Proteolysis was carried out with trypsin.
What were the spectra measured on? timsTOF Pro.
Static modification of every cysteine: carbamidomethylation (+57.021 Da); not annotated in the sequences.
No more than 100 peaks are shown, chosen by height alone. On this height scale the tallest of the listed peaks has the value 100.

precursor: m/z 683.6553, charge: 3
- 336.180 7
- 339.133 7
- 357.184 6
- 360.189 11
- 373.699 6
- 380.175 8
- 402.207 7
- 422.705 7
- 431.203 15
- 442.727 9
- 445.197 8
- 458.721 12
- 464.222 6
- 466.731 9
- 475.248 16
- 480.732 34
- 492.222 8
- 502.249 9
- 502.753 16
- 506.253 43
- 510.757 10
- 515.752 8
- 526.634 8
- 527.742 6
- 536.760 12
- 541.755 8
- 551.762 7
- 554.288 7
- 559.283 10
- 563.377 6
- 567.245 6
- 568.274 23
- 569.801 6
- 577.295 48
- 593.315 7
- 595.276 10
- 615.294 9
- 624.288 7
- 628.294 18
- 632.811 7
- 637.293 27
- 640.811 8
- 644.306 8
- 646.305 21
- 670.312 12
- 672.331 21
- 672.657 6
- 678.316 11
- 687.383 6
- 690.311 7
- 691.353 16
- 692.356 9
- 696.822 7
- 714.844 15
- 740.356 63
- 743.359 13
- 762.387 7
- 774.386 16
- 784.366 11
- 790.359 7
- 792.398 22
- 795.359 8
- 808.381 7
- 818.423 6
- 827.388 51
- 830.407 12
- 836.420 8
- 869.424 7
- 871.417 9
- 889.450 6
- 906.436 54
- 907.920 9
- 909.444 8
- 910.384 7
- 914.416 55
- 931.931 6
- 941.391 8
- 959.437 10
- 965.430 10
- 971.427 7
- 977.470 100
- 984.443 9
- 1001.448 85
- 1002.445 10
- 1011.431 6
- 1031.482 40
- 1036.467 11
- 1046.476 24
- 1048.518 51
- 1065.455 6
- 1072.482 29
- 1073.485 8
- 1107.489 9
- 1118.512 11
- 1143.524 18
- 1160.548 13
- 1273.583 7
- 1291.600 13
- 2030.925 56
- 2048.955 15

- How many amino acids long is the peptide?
  Residues: 20.

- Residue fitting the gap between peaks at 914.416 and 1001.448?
  Peak-to-peak difference 87.032; matches serine (S), residue mass 87.032.

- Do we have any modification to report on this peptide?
  No reportable modification.

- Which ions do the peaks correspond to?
  506.253 -> y5, 577.295 -> y6, 740.356 -> y7, 827.388 -> y8, 914.416 -> y9, 1001.448 -> y10, 1072.482 -> y11, 1143.524 -> y12, 907.920 -> y18^2, 691.353 -> b6, 792.398 -> b7, 906.436 -> b8, 977.470 -> b9, 1048.518 -> b10, 568.274 -> b11^2, 559.283 -> y6-18, 492.222 -> y10-18^2, 527.742 -> y11-18^2, 774.386 -> b7-18, 480.732 -> b9-17^2, 1031.482 -> b10-17, 515.752 -> b10-18^2, 1118.512 -> b11-17, 1291.600 -> b13-18, 646.305 -> b13-18^2, 2048.955 -> parent, 692.356 -> b6 iso1, 1002.445 -> y10 iso1, 1073.485 -> y11 iso1

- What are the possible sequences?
  SFVRSNTNAASSSYAASNSK 0.99

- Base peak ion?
  That's b9 at m/z 977.470, in other words the first 9 residues (SFVRSNTNA), charge 1+.

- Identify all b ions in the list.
  b6, b7, b8, b9, b10 and b11.

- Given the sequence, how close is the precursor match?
  By calculation the m/z is 683.6592, which means an error of -5.8 ppm.